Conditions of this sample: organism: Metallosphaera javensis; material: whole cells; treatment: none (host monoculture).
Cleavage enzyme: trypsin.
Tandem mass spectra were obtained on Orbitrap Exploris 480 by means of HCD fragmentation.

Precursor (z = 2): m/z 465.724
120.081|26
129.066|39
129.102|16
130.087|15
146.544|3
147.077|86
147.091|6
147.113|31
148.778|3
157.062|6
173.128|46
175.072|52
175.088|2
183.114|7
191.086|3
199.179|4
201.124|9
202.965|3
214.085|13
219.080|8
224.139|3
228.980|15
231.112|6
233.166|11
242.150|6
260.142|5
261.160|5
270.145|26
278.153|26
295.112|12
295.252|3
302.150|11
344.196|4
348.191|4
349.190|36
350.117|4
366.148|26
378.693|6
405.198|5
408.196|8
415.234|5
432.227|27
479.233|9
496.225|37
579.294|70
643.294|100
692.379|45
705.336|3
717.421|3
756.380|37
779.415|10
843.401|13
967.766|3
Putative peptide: SSLFM[+15.9949]AMK
Confidence in the match: 99%
Other possibilities: none
Elemental formula: C40H67N9O12S2
Monoisotopic mass: 929.4351 Da
Backbone bonds with an ion: 6 of 7
Precursor neutral mass: 929.433 Da
Order taken from the database: none
Labelled peaks:
643.29	y5
147.08	a2
579.29	y5-CH4SO
175.07	b2
173.13	internal-SL-CO
692.38	y6-CH4SO
496.23	y4
756.38	y6
349.19	y3
147.11	y1
432.23	y4-CH4SO
366.15	internal-FM[+15.9949]A
278.15	y2
120.08	immonium F
270.15	b3-H2O
129.10	y1-H2O
130.09	y1-NH3
295.11	internal-FM[+15.9949]
233.17	internal-LF-CO
779.42	y7-CH4SO
201.12	internal-SL
479.23	internal-LFM[+15.9949]A
219.08	internal-M[+15.9949]A
408.20	internal-LFM[+15.9949]
183.11	internal-SL-H2O
157.06	b2-H2O
378.69	y6(2+)
260.14	y2-H2O
261.16	internal-LF
348.19	internal-SLF
191.09	internal-M[+15.9949]A-CO